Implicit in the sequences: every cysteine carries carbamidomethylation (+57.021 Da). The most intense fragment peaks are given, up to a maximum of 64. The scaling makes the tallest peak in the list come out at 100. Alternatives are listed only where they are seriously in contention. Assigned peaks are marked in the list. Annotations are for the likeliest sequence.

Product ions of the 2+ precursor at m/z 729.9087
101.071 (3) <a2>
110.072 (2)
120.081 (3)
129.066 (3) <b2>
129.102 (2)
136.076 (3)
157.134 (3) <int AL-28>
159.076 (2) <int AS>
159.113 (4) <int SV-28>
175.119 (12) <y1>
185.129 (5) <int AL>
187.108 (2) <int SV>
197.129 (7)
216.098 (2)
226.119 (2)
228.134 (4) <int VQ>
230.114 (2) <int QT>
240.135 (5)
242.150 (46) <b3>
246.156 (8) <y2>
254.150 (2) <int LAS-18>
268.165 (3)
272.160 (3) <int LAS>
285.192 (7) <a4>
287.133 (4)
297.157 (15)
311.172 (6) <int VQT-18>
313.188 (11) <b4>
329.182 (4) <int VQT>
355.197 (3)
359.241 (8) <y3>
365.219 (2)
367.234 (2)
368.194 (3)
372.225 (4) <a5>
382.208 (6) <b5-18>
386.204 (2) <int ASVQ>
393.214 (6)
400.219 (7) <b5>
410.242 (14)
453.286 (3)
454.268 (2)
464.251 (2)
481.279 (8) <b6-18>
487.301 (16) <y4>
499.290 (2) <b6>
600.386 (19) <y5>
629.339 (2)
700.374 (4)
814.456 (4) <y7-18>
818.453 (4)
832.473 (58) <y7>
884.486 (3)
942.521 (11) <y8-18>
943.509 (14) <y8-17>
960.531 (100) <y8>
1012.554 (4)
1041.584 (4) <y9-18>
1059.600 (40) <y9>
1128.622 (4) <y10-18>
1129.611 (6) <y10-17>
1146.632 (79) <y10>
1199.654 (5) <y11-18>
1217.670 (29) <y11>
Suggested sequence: GALASVQTMIQLAR (99%)
PTMs: none | Molecular formula: C62H111N19O19S | Explained intensity: 84% | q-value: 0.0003 | Protein: Bifunctional protein HldE (hldE, A0A7H8UCX4) | Location: 155-168 | Taxon: Enterobacter cloacae | Order taken from the database: G1-A2, T8-M9

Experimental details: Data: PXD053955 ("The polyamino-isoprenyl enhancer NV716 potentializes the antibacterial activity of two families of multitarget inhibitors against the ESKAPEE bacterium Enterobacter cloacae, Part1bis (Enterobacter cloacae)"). The sample was sourced from Enterobacter cloacae. Conditions of this sample: strain: ATCC 23355; material: cell lysate; extract: streptavidin enrichment of click-labelled proteins. The protease used was trypsin. Mass spectrometer used: Q Exactive Plus. Note that fragments of known charge are reported as if singly charged.